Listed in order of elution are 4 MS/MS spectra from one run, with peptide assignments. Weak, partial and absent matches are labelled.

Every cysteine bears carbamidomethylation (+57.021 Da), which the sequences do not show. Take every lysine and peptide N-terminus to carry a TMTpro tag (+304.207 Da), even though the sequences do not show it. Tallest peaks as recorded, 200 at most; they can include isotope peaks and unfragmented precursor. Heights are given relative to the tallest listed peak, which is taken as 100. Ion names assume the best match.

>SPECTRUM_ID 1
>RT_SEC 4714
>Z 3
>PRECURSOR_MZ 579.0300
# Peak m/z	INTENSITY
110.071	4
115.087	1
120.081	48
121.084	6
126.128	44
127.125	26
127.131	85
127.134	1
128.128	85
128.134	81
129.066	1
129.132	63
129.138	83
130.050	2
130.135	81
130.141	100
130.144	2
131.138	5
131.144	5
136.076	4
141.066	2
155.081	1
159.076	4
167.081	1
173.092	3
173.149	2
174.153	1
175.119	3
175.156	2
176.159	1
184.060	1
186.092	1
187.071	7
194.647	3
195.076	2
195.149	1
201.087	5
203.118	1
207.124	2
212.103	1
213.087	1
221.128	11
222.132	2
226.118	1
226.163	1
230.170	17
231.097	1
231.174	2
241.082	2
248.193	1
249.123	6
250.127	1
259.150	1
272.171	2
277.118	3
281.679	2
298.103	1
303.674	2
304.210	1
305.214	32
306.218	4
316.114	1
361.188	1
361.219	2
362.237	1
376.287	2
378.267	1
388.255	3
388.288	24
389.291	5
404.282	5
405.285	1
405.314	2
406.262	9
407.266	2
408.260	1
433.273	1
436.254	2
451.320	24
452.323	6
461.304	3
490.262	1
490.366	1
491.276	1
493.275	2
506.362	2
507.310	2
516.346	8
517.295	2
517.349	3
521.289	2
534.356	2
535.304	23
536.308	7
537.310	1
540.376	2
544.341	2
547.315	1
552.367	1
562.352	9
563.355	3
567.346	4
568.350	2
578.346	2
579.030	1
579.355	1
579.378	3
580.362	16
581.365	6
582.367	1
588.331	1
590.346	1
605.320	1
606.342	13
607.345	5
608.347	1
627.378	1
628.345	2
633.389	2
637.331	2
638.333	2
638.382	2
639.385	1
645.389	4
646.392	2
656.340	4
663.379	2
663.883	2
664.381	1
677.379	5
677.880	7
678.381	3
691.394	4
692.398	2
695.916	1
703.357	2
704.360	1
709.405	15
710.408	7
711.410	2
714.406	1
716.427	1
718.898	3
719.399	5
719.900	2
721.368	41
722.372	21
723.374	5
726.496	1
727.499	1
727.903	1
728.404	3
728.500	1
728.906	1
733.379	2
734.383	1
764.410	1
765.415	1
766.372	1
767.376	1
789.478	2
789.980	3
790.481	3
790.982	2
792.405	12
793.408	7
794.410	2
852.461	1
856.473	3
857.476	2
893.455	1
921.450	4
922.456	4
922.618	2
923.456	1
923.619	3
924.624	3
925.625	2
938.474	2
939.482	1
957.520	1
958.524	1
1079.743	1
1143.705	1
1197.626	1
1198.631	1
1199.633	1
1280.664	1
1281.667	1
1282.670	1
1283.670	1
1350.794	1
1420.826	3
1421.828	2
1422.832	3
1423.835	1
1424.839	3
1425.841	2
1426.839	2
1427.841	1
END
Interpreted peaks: 451.320 [y1+ +K]; 226.163 [y1++]; 1079.743 [y4+ +PVK]; 540.376 [y4++]; 436.254 [b1+ +M]; 493.275 [b2+ +G]; 656.340 [b3+ +Y]; 852.461 [b5+ +PV]; 408.260 [a1+]; 628.345 [a3+]; 579.030 [prec+++]; 136.076 [imm(Y)]; 305.214 [whole tag]; 126.128 [tag reporter]; 127.125 [tag reporter]; 127.131 [tag reporter]; 127.134 [tag reporter]; 128.128 [tag reporter]; 128.134 [tag reporter]; 129.132 [tag reporter]; 129.138 [tag reporter]; 130.135 [tag reporter]; 130.141 [tag reporter]; 130.144 [tag reporter]; 131.138 [tag reporter]; 131.144 [tag reporter]; 306.218 [whole tag 13C]; 452.323 [y1+ 13C]
Peptide call: MGYPVKK - 0.65

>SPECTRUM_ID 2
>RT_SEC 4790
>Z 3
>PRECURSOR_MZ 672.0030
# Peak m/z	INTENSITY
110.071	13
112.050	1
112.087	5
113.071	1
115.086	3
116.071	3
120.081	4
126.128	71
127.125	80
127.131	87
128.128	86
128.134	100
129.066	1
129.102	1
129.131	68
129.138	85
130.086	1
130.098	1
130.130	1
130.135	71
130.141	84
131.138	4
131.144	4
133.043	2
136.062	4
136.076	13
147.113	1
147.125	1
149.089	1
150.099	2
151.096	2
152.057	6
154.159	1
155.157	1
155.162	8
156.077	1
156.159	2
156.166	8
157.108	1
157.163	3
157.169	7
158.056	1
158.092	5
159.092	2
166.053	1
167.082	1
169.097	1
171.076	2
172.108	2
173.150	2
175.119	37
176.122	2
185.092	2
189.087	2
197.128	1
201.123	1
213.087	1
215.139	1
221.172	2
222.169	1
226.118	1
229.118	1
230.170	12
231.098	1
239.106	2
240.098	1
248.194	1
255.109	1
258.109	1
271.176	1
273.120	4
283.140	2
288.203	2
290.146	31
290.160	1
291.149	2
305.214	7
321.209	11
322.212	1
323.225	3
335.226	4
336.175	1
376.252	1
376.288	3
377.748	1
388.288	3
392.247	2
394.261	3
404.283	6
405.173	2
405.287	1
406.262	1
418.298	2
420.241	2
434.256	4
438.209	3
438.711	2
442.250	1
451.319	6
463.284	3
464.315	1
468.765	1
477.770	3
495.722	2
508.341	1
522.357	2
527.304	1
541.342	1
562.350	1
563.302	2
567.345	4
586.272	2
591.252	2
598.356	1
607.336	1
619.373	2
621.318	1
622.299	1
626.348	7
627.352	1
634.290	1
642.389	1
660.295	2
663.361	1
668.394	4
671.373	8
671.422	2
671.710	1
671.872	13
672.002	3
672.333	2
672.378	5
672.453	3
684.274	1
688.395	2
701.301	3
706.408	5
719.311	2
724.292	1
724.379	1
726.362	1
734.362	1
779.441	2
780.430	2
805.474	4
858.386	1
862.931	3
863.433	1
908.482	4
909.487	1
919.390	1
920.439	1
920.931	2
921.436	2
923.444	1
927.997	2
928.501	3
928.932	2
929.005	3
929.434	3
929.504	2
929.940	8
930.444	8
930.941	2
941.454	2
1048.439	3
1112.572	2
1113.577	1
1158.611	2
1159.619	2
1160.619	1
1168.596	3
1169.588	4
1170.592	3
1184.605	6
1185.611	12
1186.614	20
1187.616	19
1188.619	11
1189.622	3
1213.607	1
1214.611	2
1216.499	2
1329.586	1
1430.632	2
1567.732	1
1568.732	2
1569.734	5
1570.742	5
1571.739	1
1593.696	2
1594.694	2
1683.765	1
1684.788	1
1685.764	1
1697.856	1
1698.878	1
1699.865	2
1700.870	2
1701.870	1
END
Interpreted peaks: 175.119 [y1+ +R]; 290.146 [y2+ +D]; 405.173 [y3+ +D]; 591.252 [y4+ +W]; 719.311 [y5+ +Q]; 438.209 [y6++ +R]; 495.722 [y7++ +D]; 404.283 [b1+ +V]; 567.345 [b2+ +Y]; 668.394 [b3+ +T]; 862.931 [b11++]; 920.439 [b12++ +D]; 157.108 [y1-H2O+]; 158.092 [y1-NH3+]; 273.120 [y2-NH3+]; 701.301 [y5-H2O+]; 858.386 [y6-NH3+]; 1216.499 [y9-NH3+]; 1329.586 [y10-NH3+]; 1430.632 [y11-NH3+]; 1593.696 [y12-NH3+]; 376.288 [a1+]; 672.002 [prec+++]; 586.272 [int(DRQW)]; 112.087 [imm(R-NH3)]; 136.076 [imm(Y)]; 159.092 [imm(W)]; 305.214 [whole tag]; 126.128 [tag reporter]; 127.125 [tag reporter]; 127.131 [tag reporter]; 128.128 [tag reporter]; 128.134 [tag reporter]; 129.131 [tag reporter]; 129.138 [tag reporter]; 130.130 [tag reporter]; 130.135 [tag reporter]; 130.141 [tag reporter]; 131.138 [tag reporter]; 131.144 [tag reporter]; 176.122 [y1+ 13C]; 291.149 [y2+ 13C]; 405.287 [b1+ 13C]; 438.711 [y6++ 13C]; 672.333 [prec+++ 13C]; 863.433 [b11++ 13C]; 1594.694 [y12-NH3+ 13C]
Peptide call: VYTLNEDRQWDDR - 0.99
Mods: only the fixed ones

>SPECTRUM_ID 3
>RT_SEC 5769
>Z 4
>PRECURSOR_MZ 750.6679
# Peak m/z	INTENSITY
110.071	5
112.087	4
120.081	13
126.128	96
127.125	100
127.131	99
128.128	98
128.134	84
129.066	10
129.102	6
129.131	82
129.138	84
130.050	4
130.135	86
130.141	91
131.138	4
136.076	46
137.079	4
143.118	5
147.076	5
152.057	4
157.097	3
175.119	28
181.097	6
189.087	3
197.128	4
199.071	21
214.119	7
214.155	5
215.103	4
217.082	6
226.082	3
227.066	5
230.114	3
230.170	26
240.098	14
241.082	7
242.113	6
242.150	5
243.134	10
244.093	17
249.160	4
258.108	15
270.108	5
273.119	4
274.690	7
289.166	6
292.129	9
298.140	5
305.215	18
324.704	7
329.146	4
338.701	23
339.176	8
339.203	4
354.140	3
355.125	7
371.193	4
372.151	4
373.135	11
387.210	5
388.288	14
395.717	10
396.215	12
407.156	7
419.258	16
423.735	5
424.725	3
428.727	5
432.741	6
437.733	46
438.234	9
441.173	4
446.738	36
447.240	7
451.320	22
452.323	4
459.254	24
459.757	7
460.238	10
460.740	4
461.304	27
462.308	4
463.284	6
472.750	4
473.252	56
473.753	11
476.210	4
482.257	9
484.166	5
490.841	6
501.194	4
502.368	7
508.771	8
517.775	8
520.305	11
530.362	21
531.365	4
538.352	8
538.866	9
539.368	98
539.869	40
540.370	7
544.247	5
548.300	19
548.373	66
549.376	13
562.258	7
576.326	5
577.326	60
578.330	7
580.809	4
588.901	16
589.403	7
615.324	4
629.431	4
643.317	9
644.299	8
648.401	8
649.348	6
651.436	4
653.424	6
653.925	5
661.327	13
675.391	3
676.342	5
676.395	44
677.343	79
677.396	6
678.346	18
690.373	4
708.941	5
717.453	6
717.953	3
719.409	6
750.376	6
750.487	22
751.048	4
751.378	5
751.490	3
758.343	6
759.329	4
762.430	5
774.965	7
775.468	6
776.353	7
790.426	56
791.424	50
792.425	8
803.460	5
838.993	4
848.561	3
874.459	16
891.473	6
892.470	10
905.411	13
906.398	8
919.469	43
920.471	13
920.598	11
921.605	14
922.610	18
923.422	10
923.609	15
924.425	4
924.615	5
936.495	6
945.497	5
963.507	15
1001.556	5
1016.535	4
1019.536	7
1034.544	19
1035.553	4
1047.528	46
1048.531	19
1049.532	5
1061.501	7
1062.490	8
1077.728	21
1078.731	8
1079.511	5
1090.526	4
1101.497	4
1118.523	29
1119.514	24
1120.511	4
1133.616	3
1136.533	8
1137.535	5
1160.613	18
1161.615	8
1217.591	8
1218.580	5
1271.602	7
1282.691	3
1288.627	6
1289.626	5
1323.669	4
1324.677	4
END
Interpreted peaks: 451.320 [y1+ +K]; 548.373 [y2+ +P]; 274.690 [y2++]; 490.841 [y3++ +K]; 1077.728 [y4+ +P]; 539.368 [y4++]; 588.901 [y5++ +V]; 653.424 [y6++ +E]; 717.453 [y7++ +Q]; 774.965 [y8++ +D]; 838.993 [y9++ +Q]; 419.258 [b1+ +N]; 548.300 [b2+ +E]; 677.343 [b3+ +E]; 790.426 [b4+ +L]; 919.469 [b5+ +E]; 1047.528 [b6+ +Q]; 1160.613 [b7+ +L]; 1323.669 [b8+ +Y]; 530.362 [y2-H2O+]; 708.941 [y7-NH3++]; 1282.691 [y16-NH3++]; 520.305 [a2+]; 649.348 [a3+]; 762.430 [a4+]; 891.473 [a5+]; 1019.536 [a6+]; 355.125 [int(DQE-H2O)]; 371.193 [int(LEQ)]; 372.151 [int(QDQ)]; 373.135 [int(DQE)]; 407.156 [int(YQD)]; 501.194 [int(QDQE)]; 629.431 [int(VPK)]; 136.076 [imm(Y)]; 305.215 [whole tag]; 126.128 [tag reporter]; 127.125 [tag reporter]; 127.131 [tag reporter]; 128.128 [tag reporter]; 128.134 [tag reporter]; 129.131 [tag reporter]; 129.138 [tag reporter]; 130.135 [tag reporter]; 130.141 [tag reporter]; 131.138 [tag reporter]; 137.079 [imm(Y) 13C]; 452.323 [y1+ 13C]; 531.365 [y2-H2O+ 13C]; 539.869 [y4++ 13C]; 540.370 [y4++ 13C2]; 549.376 [y2+ 13C]; 589.403 [y5++ 13C]; 653.925 [y6++ 13C]; 678.346 [b3+ 13C]; 717.953 [y7++ 13C]; 775.468 [y8++ 13C]; 791.424 [b4+ 13C]; 792.425 [b4+ 13C2]; 920.471 [b5+ 13C]; 1048.531 [b6+ 13C]; 1049.532 [b6+ 13C2]; 1078.731 [y4+ 13C]; 1161.615 [b7+ 13C]; 1324.677 [b8+ 13C]
Peptide call: NEELEQLYQDQEVPKPK - 0.99
Mods: only the fixed ones

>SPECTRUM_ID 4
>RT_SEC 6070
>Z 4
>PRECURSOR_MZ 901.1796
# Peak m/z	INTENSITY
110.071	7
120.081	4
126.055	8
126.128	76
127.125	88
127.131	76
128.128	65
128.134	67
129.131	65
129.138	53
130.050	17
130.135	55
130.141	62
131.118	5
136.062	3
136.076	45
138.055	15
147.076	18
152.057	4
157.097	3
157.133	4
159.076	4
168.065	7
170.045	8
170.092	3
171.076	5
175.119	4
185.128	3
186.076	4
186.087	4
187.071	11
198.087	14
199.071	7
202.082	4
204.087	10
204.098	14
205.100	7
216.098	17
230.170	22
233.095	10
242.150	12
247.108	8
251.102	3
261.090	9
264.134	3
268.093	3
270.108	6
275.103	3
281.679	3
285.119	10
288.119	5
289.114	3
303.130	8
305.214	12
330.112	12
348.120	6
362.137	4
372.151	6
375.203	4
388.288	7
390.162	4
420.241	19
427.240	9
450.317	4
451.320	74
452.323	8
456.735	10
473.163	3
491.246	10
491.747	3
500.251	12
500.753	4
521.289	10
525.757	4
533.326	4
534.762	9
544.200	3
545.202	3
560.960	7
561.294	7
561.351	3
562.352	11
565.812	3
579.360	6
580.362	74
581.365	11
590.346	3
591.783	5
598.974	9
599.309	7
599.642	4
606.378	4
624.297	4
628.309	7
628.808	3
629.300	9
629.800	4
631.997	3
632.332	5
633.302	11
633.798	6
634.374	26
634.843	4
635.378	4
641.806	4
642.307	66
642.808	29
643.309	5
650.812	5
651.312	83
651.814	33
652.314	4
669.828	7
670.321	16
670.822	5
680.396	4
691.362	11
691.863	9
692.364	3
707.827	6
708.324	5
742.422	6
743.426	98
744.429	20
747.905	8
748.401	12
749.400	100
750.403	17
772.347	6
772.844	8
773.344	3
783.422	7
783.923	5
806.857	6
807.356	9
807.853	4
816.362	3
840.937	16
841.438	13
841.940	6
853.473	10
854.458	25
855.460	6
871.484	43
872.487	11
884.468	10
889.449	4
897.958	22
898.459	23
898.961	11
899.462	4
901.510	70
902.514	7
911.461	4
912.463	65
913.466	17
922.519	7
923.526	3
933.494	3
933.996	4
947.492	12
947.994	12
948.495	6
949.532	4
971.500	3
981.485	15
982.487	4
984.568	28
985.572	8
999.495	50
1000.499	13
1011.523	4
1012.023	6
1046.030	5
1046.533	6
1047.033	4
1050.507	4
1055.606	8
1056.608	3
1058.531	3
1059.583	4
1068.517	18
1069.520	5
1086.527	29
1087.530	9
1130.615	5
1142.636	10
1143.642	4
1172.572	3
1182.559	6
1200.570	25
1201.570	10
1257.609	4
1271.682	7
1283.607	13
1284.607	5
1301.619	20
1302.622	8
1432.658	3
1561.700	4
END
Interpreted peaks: 147.076 [y1+ +Q]; 204.098 [y2+ +G]; 420.241 [b1+ +D]; 533.326 [b2+ +L]; 680.396 [b3+ +F]; 922.519 [b5+ +LE]; 1059.583 [b6+ +H]; 1130.615 [b7+ +A]; 565.812 [b7++]; 691.362 [b9++ +HN]; 747.905 [b10++ +L]; 783.422 [b11++ +A]; 840.937 [b12++ +D]; 560.960 [b12+++]; 897.958 [b13++ +N]; 598.974 [b13+++]; 947.492 [b14++ +V]; 631.997 [b14+++]; 1011.523 [b15++ +Q]; 186.087 [y2-H2O+]; 187.071 [y2-NH3+]; 372.151 [y4-NH3+]; 544.200 [y6-NH3+]; 521.289 [b6-H2O++]; 889.449 [b13-NH3++]; 1046.030 [b16-H2O++]; 110.071 [imm(H)]; 120.081 [imm(F)]; 305.214 [whole tag]; 126.128 [tag reporter]; 127.125 [tag reporter]; 127.131 [tag reporter]; 128.128 [tag reporter]; 128.134 [tag reporter]; 129.131 [tag reporter]; 129.138 [tag reporter]; 130.135 [tag reporter]; 130.141 [tag reporter]; 561.294 [b12+++ 13C]; 599.309 [b13+++ 13C]; 599.642 [b13+++ 13C2]; 632.332 [b14+++ 13C]; 691.863 [b9++ 13C]; 692.364 [b9++ 13C2]; 748.401 [b10++ 13C]; 783.923 [b11++ 13C]; 841.438 [b12++ 13C]; 841.940 [b12++ 13C2]; 898.459 [b13++ 13C]; 898.961 [b13++ 13C2]; 899.462 [b13++ 13C3]; 923.526 [b5+ 13C]; 947.994 [b14++ 13C]; 948.495 [b14++ 13C2]; 1012.023 [b15++ 13C]; 1046.533 [b16-H2O++ 13C]; 1047.033 [b16-H2O++ 13C2]
Peptide call: DLFLEHAHNLADNVQSISTENTTADGDNAGQ - 0.90
Mods: only the fixed ones

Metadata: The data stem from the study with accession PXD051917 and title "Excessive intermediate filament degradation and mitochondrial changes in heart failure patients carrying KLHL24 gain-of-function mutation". Organism of origin: Homo sapiens. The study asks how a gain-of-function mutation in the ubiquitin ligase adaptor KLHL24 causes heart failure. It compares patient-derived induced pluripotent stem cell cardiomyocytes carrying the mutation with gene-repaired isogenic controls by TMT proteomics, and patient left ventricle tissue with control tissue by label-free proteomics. The proteins had been digested by trypsin. Peptides were fragmented with HCD and the spectra were recorded on Orbitrap Exploris 480.